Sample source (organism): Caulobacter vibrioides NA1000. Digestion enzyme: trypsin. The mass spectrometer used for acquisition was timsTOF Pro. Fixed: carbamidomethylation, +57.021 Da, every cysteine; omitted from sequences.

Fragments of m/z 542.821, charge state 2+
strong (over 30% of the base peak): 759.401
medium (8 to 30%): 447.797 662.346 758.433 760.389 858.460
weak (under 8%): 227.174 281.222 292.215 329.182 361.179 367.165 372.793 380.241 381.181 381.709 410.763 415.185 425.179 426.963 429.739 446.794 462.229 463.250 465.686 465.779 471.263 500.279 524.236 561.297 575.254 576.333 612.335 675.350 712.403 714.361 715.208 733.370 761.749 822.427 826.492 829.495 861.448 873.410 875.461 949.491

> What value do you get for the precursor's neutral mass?
1083.627 Da, which is the difference m/z − 1.00728 multiplied by 2.

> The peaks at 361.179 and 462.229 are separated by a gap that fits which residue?
Taking the difference yields 101.050, in agreement with threonine (T), residue mass 101.048.

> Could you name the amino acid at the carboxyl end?
R = arginine.

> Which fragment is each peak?
361.179 is y3 +ADR | 462.229 is y4 +T | 662.346 is y6 +SL | 759.401 is y7 +P | 858.460 is y8 +V | 429.739 is y8++ | 227.174 is b2 +LL

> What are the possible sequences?
LLVPSLTADR - 0.99

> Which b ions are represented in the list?
b2.

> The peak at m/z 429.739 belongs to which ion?
Peak m/z 429.739 -> y8++: the last 8 residues (VPSLTADR), charge 2+.

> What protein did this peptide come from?
GntR-family transcriptional regulator (CCNA_03244, A0A0H3CBW0), residues 74 to 83.

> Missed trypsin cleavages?
It has none.